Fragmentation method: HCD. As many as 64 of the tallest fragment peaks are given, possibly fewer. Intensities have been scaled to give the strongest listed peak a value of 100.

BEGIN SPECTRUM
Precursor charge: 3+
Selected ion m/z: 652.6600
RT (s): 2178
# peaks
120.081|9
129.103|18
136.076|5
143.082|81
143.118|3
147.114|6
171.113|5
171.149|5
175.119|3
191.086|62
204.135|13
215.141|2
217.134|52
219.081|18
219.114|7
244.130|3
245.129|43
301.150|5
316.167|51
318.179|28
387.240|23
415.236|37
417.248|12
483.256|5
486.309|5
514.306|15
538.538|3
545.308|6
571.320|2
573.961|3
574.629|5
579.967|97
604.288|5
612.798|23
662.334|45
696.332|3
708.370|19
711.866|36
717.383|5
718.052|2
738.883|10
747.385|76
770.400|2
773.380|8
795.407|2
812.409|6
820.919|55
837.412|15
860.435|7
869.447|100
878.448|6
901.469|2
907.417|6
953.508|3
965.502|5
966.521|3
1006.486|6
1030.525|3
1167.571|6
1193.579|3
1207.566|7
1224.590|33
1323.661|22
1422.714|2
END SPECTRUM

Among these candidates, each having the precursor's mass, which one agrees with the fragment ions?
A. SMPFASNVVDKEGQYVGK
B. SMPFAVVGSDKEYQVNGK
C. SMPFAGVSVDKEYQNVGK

B
Matched ions (b and y): 8 for A, 20 for B and 14 for C.

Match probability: 0.99
Peaks accounted for: 869.447 -> y16(2+) | 579.967 -> y16(3+) | 747.385 -> y14(2+) | 191.086 -> a2 | 820.919 -> y15(2+) | 217.134 -> PF-CO internal | 316.167 -> PFA internal | 662.334 -> y12(2+) | 245.129 -> PF internal | 415.236 -> PFAV internal | 711.866 -> y13(2+) | 1224.590 -> y11 | 318.179 -> y3 | 612.798 -> y11(2+) | 1323.661 -> y12 | 708.370 -> y6 | 219.081 -> b2 | 129.103 -> y1-H2O | 837.412 -> y7 | 514.306 -> PFAVV internal | 204.135 -> y2 | 417.248 -> y4 | 120.081 -> imm F | 219.114 -> FA internal | 860.435 -> y16-H2O(2+) | 1207.566 -> y11-NH3 | 1167.571 -> y10 | 545.308 -> y5 | 812.409 -> y15-NH3(2+) | 147.114 -> y1 | 136.076 -> imm Y | 604.288 -> y11-NH3(2+) | 171.113 -> AV internal | 965.502 -> y8 | 301.150 -> y3-NH3 | 483.256 -> y8(2+) | 143.118 -> AV-CO internal | 244.130 -> DK internal | 1422.714 -> y13